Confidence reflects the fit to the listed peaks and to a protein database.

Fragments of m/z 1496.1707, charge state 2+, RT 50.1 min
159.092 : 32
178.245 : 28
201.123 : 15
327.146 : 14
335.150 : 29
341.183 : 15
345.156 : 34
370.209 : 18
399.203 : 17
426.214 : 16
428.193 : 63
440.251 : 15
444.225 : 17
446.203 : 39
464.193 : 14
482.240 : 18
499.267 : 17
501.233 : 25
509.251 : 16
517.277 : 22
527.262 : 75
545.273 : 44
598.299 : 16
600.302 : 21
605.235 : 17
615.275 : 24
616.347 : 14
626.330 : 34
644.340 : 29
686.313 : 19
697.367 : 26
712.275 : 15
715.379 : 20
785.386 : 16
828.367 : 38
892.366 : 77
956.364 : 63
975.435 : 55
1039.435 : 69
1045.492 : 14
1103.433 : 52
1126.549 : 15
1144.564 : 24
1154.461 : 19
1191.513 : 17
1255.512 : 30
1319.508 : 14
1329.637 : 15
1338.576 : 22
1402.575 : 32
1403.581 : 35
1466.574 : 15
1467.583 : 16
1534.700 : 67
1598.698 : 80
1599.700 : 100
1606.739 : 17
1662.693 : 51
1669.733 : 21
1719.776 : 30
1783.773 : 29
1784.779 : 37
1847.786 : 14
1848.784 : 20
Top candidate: TGWTVVASENVNAPVFTDFPM(+15.99)TM(+15.99)EC(+57.02)R [confident]
Calculated mass: 2990.3249 Da | Precursor error: +0.7 ppm | Backbone bonds with an ion: 15 of 25 | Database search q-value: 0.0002
Fragment matches: 159.092 (imm. W), 327.146 (b3-H2O), 335.150 (y2), 345.156 (b3), 428.193 (b4-H2O), 444.225 (GWTV internal), 446.203 (b4), 464.193 (y3), 517.277 (a5), 527.262 (b5-H2O), 545.273 (b5), 616.347 (a6), 626.330 (b6-H2O), 644.340 (b6), 697.367 (b7-H2O), 712.275 (y5), 715.379 (b7), 892.366 (y7-CH4SO), 956.364 (y7), 1039.435 (y8-CH4SO), 1045.492 (b10), 1103.433 (y8), 1126.549 (b11-H2O), 1144.564 (b11), 1154.461 (y9-CH4SO), 1255.512 (y10-CH4SO), 1319.508 (y10), 1329.637 (b13), 1402.575 (y11-CH4SO), 1403.581 (y11-CH4SO 13C), 1466.574 (y11), 1467.583 (y11 13C), 1598.698 (y13-CH4SO), 1599.700 (y13-CH4SO 13C), 1662.693 (y13), 1669.733 (y14-CH4SO), 1783.773 (y15-CH4SO), 1784.779 (y15-CH4SO 13C), 1847.786 (y15), 1848.784 (y15 13C)

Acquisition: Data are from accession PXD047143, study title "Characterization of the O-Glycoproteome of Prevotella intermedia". Taxon: Prevotella intermedia ATCC 25611 = DSM 20706. The sample: strain: ATCC 25611. Enzyme used for proteolysis: trypsin. The measurements used Orbitrap Fusion Lumos as the mass spectrometer and HCD for fragmentation.